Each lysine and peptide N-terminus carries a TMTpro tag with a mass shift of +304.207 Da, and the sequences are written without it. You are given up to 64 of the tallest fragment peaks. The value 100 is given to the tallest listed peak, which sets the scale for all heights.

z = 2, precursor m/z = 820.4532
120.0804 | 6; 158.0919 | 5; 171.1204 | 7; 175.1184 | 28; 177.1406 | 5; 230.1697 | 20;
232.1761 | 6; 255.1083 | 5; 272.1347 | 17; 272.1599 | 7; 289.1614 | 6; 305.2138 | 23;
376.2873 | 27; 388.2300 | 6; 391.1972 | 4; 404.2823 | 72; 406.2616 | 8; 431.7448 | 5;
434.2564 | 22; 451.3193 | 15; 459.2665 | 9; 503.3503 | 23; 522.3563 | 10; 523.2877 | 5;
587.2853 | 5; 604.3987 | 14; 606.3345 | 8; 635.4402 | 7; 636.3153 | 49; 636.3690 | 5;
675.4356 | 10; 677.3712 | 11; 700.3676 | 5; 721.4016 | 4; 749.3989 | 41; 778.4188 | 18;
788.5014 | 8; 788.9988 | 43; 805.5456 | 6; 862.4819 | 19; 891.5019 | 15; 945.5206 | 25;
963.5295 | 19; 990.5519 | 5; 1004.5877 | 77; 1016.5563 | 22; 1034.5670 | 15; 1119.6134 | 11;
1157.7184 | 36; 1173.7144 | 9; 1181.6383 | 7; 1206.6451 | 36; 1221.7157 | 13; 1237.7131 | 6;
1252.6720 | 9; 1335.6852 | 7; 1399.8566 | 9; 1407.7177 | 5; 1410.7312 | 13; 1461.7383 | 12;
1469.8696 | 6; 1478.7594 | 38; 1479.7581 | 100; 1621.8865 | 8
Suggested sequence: ESDIITAFAVNR
Reliability: 99%
Modified residues: only the fixed ones | Calculated monoisotopic mass: 1638.8902 Da | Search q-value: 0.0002 | Organism: Mus musculus | Precursor neutral mass: 1638.892 Da | Order taken from the database: none
Marked peaks:
y1 +R	175.1184
y2 +N	289.1614
y3 +V	388.2300
y4 +A	459.2665
y5 +F	606.3345
y6 +A	677.3712
y7 +T	778.4188
y8 +I	891.5019
y9 +I	1004.5877
y10 +D	1119.6134
y11 +S	1206.6451
b1 +E	434.2564
b3 +SD	636.3153
b4 +I	749.3989
b5 +I	862.4819
b6 +T	963.5295
b7 +A	1034.5670
b8 +F	1181.6383
b9 +A	1252.6720
y1-NH3	158.0919
y2-NH3	272.1347
b6-H2O	945.5206
b7-H2O	1016.5563
a1	406.2616
a4	721.4016
int. TAFA	391.1972
immonium F	120.0804
tag ion	305.2138

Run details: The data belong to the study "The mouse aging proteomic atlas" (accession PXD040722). Species of origin: Mus musculus. The sample: strain: C57BL/6J; genotype: wild type; mixed in run: ages 6, 15, 24 and 30 months. The sample was digested using trypsin. Spectra from Orbitrap Fusion Lumos.